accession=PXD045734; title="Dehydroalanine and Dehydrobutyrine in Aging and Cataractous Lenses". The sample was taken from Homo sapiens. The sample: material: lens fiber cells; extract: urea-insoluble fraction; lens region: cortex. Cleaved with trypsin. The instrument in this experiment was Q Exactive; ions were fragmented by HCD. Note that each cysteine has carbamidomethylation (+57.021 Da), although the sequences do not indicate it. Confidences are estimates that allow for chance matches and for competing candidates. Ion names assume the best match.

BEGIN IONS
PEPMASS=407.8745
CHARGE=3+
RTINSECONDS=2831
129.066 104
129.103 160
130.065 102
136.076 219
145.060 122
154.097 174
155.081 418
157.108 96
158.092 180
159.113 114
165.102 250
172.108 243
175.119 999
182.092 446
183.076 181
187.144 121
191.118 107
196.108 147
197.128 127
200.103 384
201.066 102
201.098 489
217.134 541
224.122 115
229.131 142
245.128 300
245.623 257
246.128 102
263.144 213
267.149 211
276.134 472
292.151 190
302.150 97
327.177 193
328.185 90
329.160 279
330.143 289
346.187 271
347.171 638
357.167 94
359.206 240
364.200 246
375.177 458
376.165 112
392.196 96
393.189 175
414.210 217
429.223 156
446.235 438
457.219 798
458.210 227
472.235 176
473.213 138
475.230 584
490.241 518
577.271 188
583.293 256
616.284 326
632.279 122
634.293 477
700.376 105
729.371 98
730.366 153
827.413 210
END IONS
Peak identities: 175.119: y1 +R, 393.189: y2 +W[+31.9898], 490.241: y3 +P, 245.623: y3++, 577.271: y4 +S, 634.293: y5 +G, 200.103: b2 +QA, 347.171: b3 +F, 475.230: b4 +Q, 157.108: y1-H2O, 158.092: y1-NH3, 375.177: y2-H2O, 376.165: y2-NH3, 473.213: y3-NH3, 616.284: y5-H2O, 729.371: y6-H2O, 182.092: b2-H2O, 183.076: b2-NH3, 329.160: b3-H2O, 330.143: b3-NH3, 457.219: b4-H2O, 172.108: a2, 145.060: GS internal, 276.134: FQ internal
Interpretation: QAFQIGSPW[+31.9898]R
Confidence: probable
Chemical formula: C55H80N16O16
Theoretical neutral mass: 1220.5938 Da
Explained intensity: 52%
Bond coverage: 8 of 9
Protein match: Aldehyde dehydrogenase 1A1 (ALDH1A1, P00352)
Neutral mass: 1220.602 Da
Residues the ladder does not order: Q1-A2